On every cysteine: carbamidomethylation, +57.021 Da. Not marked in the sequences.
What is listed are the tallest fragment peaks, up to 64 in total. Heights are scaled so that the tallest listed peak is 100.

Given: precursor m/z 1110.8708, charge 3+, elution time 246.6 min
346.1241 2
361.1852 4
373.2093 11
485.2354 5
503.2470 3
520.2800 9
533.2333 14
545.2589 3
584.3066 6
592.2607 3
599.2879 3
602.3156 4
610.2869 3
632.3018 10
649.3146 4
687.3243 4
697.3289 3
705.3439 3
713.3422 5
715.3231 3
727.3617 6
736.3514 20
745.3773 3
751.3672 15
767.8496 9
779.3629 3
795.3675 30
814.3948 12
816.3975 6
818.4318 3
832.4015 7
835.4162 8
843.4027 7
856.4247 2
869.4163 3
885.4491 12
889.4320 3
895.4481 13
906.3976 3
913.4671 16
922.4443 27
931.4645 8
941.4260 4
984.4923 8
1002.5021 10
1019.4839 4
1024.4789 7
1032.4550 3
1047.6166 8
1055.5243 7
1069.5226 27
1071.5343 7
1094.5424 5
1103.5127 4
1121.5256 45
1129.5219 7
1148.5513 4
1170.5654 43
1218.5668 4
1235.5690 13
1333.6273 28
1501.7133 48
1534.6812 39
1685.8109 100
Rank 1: SVTSQVETVAAQVSEEPSPAYTFSVSEFPEK - 99%
Molecular formula: C147H224N34O54 | Calculated monoisotopic mass: 3329.5827 Da | Precursor mass error: +2.4 ppm | Intensity explained: 61% | Protein's organism: Toxoplasma gondii | Precursor neutral mass: 3329.591 Da | Residues the ladder does not order: S1-Q5, E7-T8, Q12-E16, P17-S18, P19-A20, P29-K31
Fragment annotation: int SEE at 346.1241 | y3 at 373.2093 | b5-H2O at 485.2354 | b5 at 503.2470 | y4 at 520.2800 | b6-H2O at 584.3066 | b6 at 602.3156 | y5-NH3 at 632.3018 | y5 at 649.3146 | b7-H2O at 713.3422 | y6 at 736.3514 | y13²⁺ at 751.3672 | b8-H2O at 814.3948 | b8 at 832.4015 | y7 at 835.4162 | y15²⁺ at 843.4027 | b9-H2O at 913.4671 | y8 at 922.4443 | b9 at 931.4645 | b10-H2O at 984.4923 | b10 at 1002.5021 | b11-H2O at 1055.5243 | y9 at 1069.5226 | y20²⁺ at 1129.5219 | y10 at 1170.5654 | y11 at 1333.6273 | y13 at 1501.7133 | y15 at 1685.8109
Looks chimeric with: ISVGSATECAIELFNNSPSDNPTQYVGDEGR (3+), giving y3 at 361.1852 | y5 at 533.2333 | y10 at 1121.5256 | b12 at 1218.5668 | y11 at 1235.5690 | y14 at 1534.6812

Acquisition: Species in the dataset: Homo sapiens and Toxoplasma gondii RH. Conditions of this sample: strain: RH AP2XII-1 mAID / AP2XI-2 mAID; material: infected human foreskin fibroblast cells; genotype: AP2XII-1 and AP2XI-2 conditional double knockdown (auxin-inducible degron); treatment: indole-3-acetic acid (AP2 depletion); time: 48 h; medium: DMEM with 10% fetal bovine serum. The peptides result from digestion with trypsin. Which instrument? Q Exactive HF.